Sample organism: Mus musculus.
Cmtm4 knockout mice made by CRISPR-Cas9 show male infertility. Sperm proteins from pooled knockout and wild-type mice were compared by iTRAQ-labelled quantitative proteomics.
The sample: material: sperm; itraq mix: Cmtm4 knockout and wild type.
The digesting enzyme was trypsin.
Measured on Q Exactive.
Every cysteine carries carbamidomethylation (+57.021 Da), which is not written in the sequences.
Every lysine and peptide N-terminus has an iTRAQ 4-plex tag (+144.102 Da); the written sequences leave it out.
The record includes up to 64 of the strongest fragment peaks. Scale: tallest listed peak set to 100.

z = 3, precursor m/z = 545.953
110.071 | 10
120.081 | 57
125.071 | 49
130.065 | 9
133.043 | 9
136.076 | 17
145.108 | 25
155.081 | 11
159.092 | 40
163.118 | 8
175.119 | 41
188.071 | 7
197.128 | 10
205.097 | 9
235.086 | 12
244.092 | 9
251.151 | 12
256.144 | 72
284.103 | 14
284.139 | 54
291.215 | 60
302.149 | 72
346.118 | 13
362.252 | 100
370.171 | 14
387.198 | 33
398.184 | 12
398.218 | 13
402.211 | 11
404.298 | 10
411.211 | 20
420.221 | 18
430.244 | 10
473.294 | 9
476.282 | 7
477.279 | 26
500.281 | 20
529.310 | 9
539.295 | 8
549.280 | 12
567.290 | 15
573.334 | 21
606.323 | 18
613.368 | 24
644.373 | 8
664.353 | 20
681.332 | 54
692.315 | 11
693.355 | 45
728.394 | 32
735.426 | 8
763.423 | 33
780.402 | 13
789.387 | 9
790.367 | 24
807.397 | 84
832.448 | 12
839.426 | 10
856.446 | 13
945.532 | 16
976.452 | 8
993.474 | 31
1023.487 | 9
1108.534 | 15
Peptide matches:
1. STSFNVQDLLPDR, probability 0.99
Mods: only the fixed ones; Elemental formula: C68[13C]3H114N19[15N]O24; Theoretical neutral mass: 1634.8386 Da; Backbone bonds with an ion: 9 of 12; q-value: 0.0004; From protein: Myosin light chain kinase, smooth muscle (Mylk, Q6PDN3); Protein positions: 1408-1420; Organism: Mus musculus; Stretches of unproven order: S1-S3, P11-D12
Assigned peaks:
110.071 | 10 = unknown
120.081 | 57 = immonium F
125.071 | 49 = unknown
130.065 | 9 = unknown
133.043 | 9 = unknown
136.076 | 17 = unknown
145.108 | 25 = cleaved tag
155.081 | 11 = unknown
159.092 | 40 = unknown
163.118 | 8 = unknown
175.119 | 41 = y1
188.071 | 7 = unknown
197.128 | 10 = unknown
205.097 | 9 = unknown
235.086 | 12 = unknown
244.092 | 9 = unknown
251.151 | 12 = unknown
256.144 | 72 = unknown
284.103 | 14 = unknown
284.139 | 54 = unknown
291.215 | 60 = unknown
302.149 | 72 = unknown
346.118 | 13 = unknown
362.252 | 100 = unknown
370.171 | 14 = y3-17
387.198 | 33 = y3
398.184 | 12 = unknown
398.218 | 13 = unknown
402.211 | 11 = b3-18
404.298 | 10 = unknown
411.211 | 20 = unknown
420.221 | 18 = b3
430.244 | 10 = unknown
473.294 | 9 = unknown
476.282 | 7 = unknown
477.279 | 26 = unknown
500.281 | 20 = y4
529.310 | 9 = unknown
539.295 | 8 = a4
549.280 | 12 = b4-18
567.290 | 15 = b4
573.334 | 21 = unknown
606.323 | 18 = unknown
613.368 | 24 = y5
644.373 | 8 = unknown
664.353 | 20 = unknown
681.332 | 54 = b5
692.315 | 11 = unknown
693.355 | 45 = unknown
728.394 | 32 = y6
735.426 | 8 = unknown
763.423 | 33 = unknown
780.402 | 13 = b6
789.387 | 9 = unknown
790.367 | 24 = unknown
807.397 | 84 = unknown
832.448 | 12 = unknown
839.426 | 10 = y7-17
856.446 | 13 = y7
945.532 | 16 = unknown
976.452 | 8 = unknown
993.474 | 31 = unknown
1023.487 | 9 = b8
1108.534 | 15 = unknown